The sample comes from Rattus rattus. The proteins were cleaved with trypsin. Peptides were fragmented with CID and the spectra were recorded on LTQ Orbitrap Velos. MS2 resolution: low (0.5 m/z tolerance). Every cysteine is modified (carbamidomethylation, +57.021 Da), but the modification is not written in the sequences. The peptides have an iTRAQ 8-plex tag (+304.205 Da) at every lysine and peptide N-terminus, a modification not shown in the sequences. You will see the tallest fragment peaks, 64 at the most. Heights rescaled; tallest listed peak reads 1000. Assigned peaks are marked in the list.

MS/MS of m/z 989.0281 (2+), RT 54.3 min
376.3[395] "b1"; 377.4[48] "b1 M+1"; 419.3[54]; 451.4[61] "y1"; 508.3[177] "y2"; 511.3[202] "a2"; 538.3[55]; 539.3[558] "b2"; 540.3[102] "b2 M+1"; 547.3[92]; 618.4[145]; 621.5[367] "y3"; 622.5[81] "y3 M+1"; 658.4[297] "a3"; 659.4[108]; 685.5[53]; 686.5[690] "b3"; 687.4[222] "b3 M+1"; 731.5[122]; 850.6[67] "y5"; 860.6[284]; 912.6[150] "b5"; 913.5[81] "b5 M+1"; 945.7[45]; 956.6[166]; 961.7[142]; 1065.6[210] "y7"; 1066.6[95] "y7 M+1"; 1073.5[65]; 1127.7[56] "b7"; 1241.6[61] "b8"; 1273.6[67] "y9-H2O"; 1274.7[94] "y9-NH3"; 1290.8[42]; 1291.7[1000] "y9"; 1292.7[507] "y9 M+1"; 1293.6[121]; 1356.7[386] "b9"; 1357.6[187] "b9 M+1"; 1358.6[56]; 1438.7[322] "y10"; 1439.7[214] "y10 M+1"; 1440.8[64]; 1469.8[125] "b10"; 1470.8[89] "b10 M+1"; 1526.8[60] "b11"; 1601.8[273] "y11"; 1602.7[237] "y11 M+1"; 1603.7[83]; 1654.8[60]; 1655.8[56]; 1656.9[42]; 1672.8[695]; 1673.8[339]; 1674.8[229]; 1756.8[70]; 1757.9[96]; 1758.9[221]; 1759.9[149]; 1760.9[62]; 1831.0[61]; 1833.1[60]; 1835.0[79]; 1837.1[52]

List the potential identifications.
AYFPESQNDIGK (prob. 0.99)

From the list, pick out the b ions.
b1, b2, b3, b5, b7, b8, b9, b10 and b11.